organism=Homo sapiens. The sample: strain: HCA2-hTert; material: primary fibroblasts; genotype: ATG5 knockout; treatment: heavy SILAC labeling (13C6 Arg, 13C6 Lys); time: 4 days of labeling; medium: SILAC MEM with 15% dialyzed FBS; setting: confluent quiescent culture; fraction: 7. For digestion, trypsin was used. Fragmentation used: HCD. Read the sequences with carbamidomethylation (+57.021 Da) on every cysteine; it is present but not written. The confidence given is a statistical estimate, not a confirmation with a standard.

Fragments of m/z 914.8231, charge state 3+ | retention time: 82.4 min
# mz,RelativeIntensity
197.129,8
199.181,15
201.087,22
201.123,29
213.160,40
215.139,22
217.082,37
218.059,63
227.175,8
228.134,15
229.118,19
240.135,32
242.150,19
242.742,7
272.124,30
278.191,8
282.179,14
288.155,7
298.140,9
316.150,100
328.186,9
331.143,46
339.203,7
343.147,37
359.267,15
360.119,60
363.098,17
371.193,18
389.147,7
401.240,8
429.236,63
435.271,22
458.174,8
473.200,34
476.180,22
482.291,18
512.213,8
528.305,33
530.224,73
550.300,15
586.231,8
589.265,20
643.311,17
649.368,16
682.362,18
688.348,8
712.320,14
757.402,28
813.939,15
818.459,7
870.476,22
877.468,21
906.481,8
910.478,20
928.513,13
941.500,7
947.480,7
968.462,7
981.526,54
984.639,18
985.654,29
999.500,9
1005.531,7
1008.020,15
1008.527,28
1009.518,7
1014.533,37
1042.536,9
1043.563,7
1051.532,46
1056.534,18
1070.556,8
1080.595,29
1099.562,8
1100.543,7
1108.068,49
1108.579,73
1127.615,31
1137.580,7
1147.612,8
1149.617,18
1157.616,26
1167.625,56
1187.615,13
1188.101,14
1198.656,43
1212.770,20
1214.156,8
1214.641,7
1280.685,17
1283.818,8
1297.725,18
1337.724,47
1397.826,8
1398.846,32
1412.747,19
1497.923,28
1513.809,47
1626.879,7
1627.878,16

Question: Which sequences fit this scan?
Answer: TDVLVLSCDLITDVALHEVVDLFR
P(correct): 90%

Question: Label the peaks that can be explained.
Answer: 217.08 -> b2, 288.16 -> a3, 298.14 -> b3-H2O, 316.15 -> b3, 328.19 -> DVL internal, 363.10 -> SCD internal, 389.15 -> CDL internal, 401.24 -> a4, 429.24 -> b4, 435.27 -> y3, 476.18 -> LSCD internal, 528.31 -> b5, 550.30 -> y4, 649.37 -> y5, 757.40 -> y13²⁺, 813.94 -> y14²⁺, 870.48 -> y15²⁺, 877.47 -> y7, 999.50 -> y17-NH3²⁺, 1008.02 -> y17²⁺, 1008.53 -> y17²⁺ 13C, 1014.53 -> y8, 1042.54 -> y18-H2O²⁺, 1051.53 -> y18²⁺, 1099.56 -> y19-NH3²⁺, 1108.07 -> y19²⁺, 1108.58 -> y19²⁺ 13C, 1127.62 -> y9, 1157.62 -> y20²⁺, 1198.66 -> y10, 1214.16 -> y21²⁺, 1280.69 -> y11-NH3, 1297.73 -> y11, 1412.75 -> y12, 1513.81 -> y13, 1626.88 -> y14

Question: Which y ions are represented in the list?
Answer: y3, y4, y5, y7, y8, y9, y10, y11, y12, y13, y14, y15, y17, y18, y19, y20 and y21.

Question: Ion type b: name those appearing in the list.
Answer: b2, b3, b4 and b5.